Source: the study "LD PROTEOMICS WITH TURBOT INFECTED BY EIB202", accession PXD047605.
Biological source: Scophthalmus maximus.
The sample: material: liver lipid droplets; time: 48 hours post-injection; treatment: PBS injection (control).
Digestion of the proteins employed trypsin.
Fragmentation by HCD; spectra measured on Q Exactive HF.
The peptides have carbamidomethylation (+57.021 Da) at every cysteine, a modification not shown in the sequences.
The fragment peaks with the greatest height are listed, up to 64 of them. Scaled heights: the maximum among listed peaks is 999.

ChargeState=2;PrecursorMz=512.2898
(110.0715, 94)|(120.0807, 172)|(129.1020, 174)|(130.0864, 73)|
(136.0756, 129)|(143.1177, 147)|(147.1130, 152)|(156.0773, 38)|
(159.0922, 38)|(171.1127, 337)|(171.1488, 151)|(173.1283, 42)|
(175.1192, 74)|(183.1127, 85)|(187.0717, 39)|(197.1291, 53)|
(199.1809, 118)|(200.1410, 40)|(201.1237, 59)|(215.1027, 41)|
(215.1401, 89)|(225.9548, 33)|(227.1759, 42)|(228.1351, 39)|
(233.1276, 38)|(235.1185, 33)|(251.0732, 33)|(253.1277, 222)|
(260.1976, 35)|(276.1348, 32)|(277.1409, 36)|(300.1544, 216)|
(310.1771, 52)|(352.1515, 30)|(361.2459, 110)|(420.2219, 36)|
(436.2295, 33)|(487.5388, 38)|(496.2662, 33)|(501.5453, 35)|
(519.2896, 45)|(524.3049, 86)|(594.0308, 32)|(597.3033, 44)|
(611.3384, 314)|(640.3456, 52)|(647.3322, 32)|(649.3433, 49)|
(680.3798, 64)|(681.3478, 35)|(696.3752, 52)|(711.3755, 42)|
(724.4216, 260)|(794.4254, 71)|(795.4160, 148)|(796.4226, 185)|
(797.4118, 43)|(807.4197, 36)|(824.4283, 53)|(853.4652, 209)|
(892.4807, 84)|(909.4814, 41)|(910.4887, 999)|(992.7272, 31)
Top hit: IGEISYTLK 0.99
Precursor mass error: +0.2 ppm | Bond coverage: 8 of 8 | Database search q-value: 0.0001 | Measured neutral mass: 1022.565 Da | Order not fixed by the main ion series: none
Matched peaks:
129.1020 → y1-H2O
130.0864 → y1-NH3
136.0756 → Imm-Y
143.1177 → a2
147.1130 → y1
171.1127 → b2
173.1283 → int. IS-CO
183.1127 → int. IS-H2O
187.0717 → int. GE
197.1291 → int. TL-H2O
201.1237 → int. IS
215.1401 → int. TL
260.1976 → y2
300.1544 → b3
352.1515 → int. SYT
361.2459 → y3
524.3049 → y4
611.3384 → y5
724.4216 → y6
853.4652 → y7
892.4807 → y8-H2O
910.4887 → y8